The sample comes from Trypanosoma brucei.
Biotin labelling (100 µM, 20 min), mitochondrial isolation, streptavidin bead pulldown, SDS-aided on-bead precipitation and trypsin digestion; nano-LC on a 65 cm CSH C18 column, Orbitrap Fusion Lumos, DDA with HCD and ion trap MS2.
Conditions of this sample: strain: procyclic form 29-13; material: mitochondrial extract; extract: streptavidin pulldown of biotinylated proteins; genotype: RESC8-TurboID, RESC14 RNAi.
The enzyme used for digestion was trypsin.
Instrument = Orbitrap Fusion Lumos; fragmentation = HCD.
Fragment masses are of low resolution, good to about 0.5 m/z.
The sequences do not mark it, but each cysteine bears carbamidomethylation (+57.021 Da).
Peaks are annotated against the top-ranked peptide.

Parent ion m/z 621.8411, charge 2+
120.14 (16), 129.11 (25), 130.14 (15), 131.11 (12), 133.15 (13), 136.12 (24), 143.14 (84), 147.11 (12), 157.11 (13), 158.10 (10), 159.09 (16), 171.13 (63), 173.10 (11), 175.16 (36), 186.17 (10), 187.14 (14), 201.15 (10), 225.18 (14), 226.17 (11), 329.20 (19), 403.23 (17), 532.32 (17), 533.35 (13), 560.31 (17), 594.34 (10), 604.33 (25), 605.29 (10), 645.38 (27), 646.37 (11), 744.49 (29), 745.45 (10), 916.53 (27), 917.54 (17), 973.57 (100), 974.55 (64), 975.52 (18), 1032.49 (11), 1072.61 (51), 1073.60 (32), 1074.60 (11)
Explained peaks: 175.16 [y1 +R]; 403.23 [y3 +VE]; 532.32 [y4 +E]; 645.38 [y5 +L]; 744.49 [y6 +V]; 916.53 [y8 +GD]; 973.57 [y9 +G]; 1072.61 [y10 +V]; 171.13 [b2 +AV]; 157.11 [y1-H2O]; 143.14 [a2]; 646.37 [y5 iso1]; 745.45 [y6 iso1]; 917.54 [y8 iso1]; 974.55 [y9 iso1]; 1073.60 [y10 iso1]
Candidate: AVVGGDVLEVER
Confidence in the match: 99%
Modified residues: none
Calculated monoisotopic mass: 1241.6616 Da
Mass error: +4.9 ppm
Share of listed intensity explained: 63%
Backbone bonds with an ion: 8 of 11
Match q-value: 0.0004
From protein: Paraflagellar rod component, putative (Tb11.01.5100, Q382I7)
Organism: Trypanosoma brucei
Measured neutral mass: 1241.668 Da